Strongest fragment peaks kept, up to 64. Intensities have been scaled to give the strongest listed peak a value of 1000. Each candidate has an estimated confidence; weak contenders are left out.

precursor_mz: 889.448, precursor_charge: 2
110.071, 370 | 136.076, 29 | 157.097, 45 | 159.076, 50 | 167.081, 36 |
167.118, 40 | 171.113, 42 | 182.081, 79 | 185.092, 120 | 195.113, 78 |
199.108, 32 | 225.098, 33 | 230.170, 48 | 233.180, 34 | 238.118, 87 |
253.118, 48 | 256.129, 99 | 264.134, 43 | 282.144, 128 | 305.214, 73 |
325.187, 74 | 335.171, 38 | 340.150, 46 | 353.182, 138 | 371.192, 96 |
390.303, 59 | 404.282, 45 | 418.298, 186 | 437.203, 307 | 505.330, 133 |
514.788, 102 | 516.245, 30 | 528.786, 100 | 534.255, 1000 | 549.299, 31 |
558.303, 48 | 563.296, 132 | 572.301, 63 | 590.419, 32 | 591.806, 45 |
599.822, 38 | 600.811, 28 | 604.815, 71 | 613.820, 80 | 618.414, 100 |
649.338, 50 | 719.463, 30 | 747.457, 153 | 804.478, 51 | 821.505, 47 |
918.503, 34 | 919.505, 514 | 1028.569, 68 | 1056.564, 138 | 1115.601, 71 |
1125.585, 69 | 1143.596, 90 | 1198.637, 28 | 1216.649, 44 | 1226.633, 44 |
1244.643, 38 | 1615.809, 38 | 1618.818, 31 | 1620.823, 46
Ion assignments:
m/z 182.08: y1 +Y
m/z 253.12: y2 +A
m/z 340.15: y3 +S
m/z 437.20: y4 +P
m/z 534.26: y5 +P
m/z 418.30: b1 +[+304.2071]-L
m/z 505.33: b2 +S
m/z 618.41: b3 +L
m/z 747.46: b4 +E
m/z 804.48: b5 +G
m/z 919.51: b6 +D
m/z 1056.56: b7 +H
m/z 528.79: b7 2+
m/z 1143.60: b8 +S
m/z 572.30: b8 2+
m/z 1244.64: b9 +T
m/z 516.25: y5-H2O
m/z 1125.59: b8-H2O
m/z 563.30: b8-H2O 2+
m/z 1226.63: b9-H2O
m/z 613.82: b9-H2O 2+
m/z 390.30: a1
m/z 590.42: a3
m/z 719.46: a4
m/z 1028.57: a7
m/z 1115.60: a8
m/z 1216.65: a9
m/z 157.10: int(PS-CO)
m/z 159.08: int(SA)
m/z 167.08: int(PS-H2O)
m/z 167.12: int(PP-CO)
m/z 171.11: int(TP-CO)
m/z 185.09: int(PS)
m/z 195.11: int(PP)
m/z 199.11: int(TP)
m/z 225.10: int(HS)
m/z 238.12: int(PSA-H2O)
m/z 256.13: int(PSA)
m/z 264.13: int(PPS-H2O)
m/z 282.14: int(PPS)
m/z 353.18: int(PPSA)
m/z 110.07: H immonium
m/z 136.08: Y immonium
m/z 305.21: cleaved tag
Putative peptide: [+304.2071]-LSLEGDHSTPPSAY
Reliability: 0.99
Modifications: a TMTpro tag on the N-terminus | Molecular formula: C72[13C]7H121N17[15N]2O27 | Theoretical neutral mass: 1776.8855 Da | Matched intensity: 84% | Bonds covered: 13 of 13 | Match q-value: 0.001 | Precursor neutral mass: 1776.881 Da | Cleavage: one end was not made by the enzyme | Residues whose order the peaks leave open: none

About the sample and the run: Taxonomy: Homo sapiens. The sample: strain: PC3; fraction: 5. The sample was digested using trypsin. How were the spectra acquired? On Q Exactive, using HCD.